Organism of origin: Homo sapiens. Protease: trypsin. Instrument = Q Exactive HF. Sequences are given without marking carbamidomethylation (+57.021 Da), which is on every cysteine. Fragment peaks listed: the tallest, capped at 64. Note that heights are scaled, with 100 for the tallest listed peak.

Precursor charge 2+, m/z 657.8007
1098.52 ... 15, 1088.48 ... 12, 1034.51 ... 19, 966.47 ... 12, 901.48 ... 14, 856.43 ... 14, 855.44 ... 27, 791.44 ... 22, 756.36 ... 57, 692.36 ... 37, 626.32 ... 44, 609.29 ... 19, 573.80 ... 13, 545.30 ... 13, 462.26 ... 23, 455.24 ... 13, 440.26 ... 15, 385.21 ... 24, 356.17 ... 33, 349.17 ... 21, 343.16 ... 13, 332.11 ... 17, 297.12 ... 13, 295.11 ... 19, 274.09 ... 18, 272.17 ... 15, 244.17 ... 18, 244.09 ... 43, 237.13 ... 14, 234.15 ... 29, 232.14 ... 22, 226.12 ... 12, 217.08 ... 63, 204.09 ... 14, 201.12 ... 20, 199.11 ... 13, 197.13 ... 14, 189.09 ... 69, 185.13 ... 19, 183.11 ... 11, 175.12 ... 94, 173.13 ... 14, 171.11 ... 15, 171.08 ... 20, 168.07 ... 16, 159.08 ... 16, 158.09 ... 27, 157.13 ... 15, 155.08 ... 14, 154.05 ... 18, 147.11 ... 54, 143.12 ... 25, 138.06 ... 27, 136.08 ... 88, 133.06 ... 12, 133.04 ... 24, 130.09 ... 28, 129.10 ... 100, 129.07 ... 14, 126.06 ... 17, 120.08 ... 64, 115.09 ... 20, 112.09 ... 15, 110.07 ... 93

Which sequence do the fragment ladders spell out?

For precursor m/z 657.8007 and charge 2+: neutral mass 1313.587 Da.

Start at 19.018 (water plus a proton) and follow the y series from the C-terminus:
y1 147.11: +128.09 = K
y2 234.15: +87.04 = S
y3 349.17: +115.02 = D
y4 462.26: +113.09 = L/I
y5 609.29: +147.03 = M(+15.99)
y6 756.36: +147.07 = F
y7 855.44: +99.08 = V
y9 1098.52: +243.08 = a gap that could be D + Q, or E + N
From the end of the y ladder to the whole peptide (MH+): 216.07 = a gap that could be D + T, or E + S

Beginning at a proton (1.007), read the b ions from the N-terminus:
b2 217.08: +216.07 = a gap that could be D + T, or E + S
b3 332.11: +115.03 = D

Between the cleavages of b 332.11 and y 855.44, by the precursor mass: 128.05 = Q

Reading, N- to C-terminus: [216.07]DQVFM(+15.99)LDSK (unresolved stretches are given as masses). Any L could be I.

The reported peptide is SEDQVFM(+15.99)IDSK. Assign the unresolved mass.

The gap of 216.07 is SE, calculated 216.075.
The whole peptide comes to 1313.581 Da, against 1313.587 measured.

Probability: 99%
Explained peaks:
147.11: y1
234.15: y2
349.17: y3
462.26: y4
609.29: y5
756.36: y6
855.44: y7
1098.52: y9
217.08: b2
332.11: b3
129.10: y1-H2O
130.09: y1-NH3
545.30: y5-CH4SO
692.36: y6-CH4SO
791.44: y7-CH4SO
966.47: y8-NH3
189.09: a2
343.16: int. DQV
120.08: immonium F